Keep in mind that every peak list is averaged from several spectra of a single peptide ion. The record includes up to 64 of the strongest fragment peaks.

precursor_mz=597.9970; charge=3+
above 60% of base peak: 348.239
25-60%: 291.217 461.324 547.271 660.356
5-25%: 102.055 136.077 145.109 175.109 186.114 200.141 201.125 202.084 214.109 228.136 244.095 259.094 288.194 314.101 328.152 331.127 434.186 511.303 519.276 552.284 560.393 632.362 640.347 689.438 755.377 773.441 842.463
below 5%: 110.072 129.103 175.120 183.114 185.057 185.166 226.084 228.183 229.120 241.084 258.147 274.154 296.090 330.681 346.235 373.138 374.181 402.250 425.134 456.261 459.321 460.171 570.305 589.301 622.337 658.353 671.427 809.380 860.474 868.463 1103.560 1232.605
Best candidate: [iTRAQ4plex]-EC[Carbamidomethyl]LLISNEEVLGK[iTRAQ4plex]
Confidence: 0.99
Competing matches: n/a
Calculated mass: 1790.9692 Da
Residues whose order the peaks leave open: N7-E8
Labelled peaks: 348.239 (y2), 461.324 (y3), 660.356 (b4), 291.217 (y1), 547.271 (b3), 773.441 (b5), 560.393 (y4), 434.186 (b2), 102.055 (E immonium), 145.109 (tag ion), 202.084 (internal-SN), 331.127 (internal-SNE), 244.095 (internal-NE), 519.276 (a3), 689.438 (y5), 259.094 (internal-EE), 632.362 (a4), 201.125 (internal-IS), 842.463 (b6-H2O), 241.084 (internal-EE-H2O), 183.114 (internal-IS-H2O), 226.084 (internal-NE-H2O), 860.474 (b6), 229.120 (internal-EV), 274.154 (b1), 1232.605 (b9), 373.138 (internal-NEE), 460.171 (internal-SNEE), 1103.560 (b8), 671.427 (y5-H2O)

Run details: The biological material was derived from Plasmodium falciparum. Note that fragmentation was by HCD.